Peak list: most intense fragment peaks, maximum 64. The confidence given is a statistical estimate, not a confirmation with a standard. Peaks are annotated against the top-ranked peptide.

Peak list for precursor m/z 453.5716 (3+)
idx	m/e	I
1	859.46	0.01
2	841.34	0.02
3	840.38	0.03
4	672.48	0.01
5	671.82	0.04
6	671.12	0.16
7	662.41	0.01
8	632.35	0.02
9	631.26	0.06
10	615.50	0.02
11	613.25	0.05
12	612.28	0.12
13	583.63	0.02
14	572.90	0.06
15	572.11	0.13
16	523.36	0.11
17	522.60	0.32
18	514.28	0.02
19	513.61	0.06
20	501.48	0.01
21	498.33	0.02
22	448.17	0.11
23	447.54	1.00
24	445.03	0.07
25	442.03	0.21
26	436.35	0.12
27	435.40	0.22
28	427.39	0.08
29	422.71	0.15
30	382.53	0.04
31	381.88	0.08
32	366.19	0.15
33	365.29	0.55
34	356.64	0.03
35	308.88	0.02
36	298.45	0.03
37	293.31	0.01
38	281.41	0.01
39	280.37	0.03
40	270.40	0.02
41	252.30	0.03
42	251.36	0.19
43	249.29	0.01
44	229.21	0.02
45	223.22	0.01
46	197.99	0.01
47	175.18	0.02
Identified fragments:
| m/z | ion |
|---|---|
| 447.54 | precursor-H2O+++ |
| 365.29 | y6++ |
| 522.60 | y9++ |
| 251.36 | y4++ |
| 422.71 | y7++ |
| 572.11 | y10++ |
| 612.28 | b6-H2O+ |
| 840.38 | b8-H2O+ |
| 308.88 | y5++ |
| 175.18 | y1+ |
| 841.34 | b8-H2O+ 13C |
Call: QSVEADIN[Deamidated]GLRR (secure)
Mods: deamidation on N8
Elemental formula: C55H95N19O21
Explained intensity: 56%
From protein: Keratin, type I cytoskeletal 10 (KRT10, P13645)
Protein positions: 246-257
Protein's organism: Homo sapiens
Residues the ladder does not order: Q1-S2, E4-A5, G9-R11

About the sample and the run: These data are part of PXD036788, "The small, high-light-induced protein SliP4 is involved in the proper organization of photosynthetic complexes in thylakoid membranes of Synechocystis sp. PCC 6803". Organism: Synechocystis sp. PCC 6803. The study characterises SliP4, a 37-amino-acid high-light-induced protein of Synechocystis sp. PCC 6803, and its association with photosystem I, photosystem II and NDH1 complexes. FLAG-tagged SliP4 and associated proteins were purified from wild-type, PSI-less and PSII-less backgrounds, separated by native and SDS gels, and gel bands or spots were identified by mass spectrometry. Enzyme used for proteolysis: trypsin. Spectra from LTQ Orbitrap Velos. MS2 resolution: low (0.5 m/z tolerance).